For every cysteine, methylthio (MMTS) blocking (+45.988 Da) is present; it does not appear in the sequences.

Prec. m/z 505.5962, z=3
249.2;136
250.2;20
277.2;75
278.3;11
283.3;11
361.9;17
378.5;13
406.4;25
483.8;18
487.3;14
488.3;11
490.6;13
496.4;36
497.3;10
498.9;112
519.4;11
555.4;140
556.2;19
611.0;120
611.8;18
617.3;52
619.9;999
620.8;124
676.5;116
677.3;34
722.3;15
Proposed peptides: {"YLELGSYGDKIEK": "fairly confident, 90%"}
Error: +0.2 ppm
Cleavages seen: 3 of 12
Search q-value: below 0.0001
Species: Bemisia tabaci
Measured neutral mass: 1513.767 Da
Order taken from the database: Y1-L2, G5-K13
Peaks accounted for:
m/z 498.9: y9++
m/z 619.9: y11++ +EL
m/z 277.2: b2 +YL
m/z 406.4: b3 +E
m/z 611.0: y11-H2O++
m/z 249.2: a2

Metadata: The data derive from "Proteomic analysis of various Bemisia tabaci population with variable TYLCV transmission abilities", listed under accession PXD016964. The sample originates from Bemisia tabaci. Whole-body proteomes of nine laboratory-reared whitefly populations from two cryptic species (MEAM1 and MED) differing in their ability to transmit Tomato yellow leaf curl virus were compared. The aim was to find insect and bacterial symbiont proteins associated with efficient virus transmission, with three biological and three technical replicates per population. Conditions of this sample: material: whole adult insects; medium: cotton seedlings. Protease for the digest: trypsin. Mass spectrometer used: LTQ Orbitrap Velos. Fragment masses are of low resolution, good to about 0.5 m/z.